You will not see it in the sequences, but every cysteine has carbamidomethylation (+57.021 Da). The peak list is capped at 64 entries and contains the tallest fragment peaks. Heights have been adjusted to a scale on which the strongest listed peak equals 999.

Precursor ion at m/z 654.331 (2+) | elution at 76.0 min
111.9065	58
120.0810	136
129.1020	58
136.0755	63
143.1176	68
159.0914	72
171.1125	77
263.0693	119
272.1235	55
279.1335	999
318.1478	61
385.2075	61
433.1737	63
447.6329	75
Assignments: y2 279.1335 | internal M[Oxidation]D 263.0693 | b2 171.1125 | a2 143.1176 | Imm-Y 136.0755 | b4 433.1737 | internal DLGV 385.2075 | b3 318.1478 | internal GVD 272.1235
Possible sequences:
1. GIM[Oxidation]DLGVDVLPY (prob. 65%)
Neutral mass: 1306.647 Da

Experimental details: The sample was obtained from Synechococcus elongatus PCC 7942 = FACHB-805. Sample conditions: strain: PCC 7942; material: isolated thylakoid membranes; genotype: wild type; medium: BG11; treatment: growth light (40 µmol photons m-2 s-1); time: 14 days. Digestion enzyme: trypsin. Instrument | Q Exactive.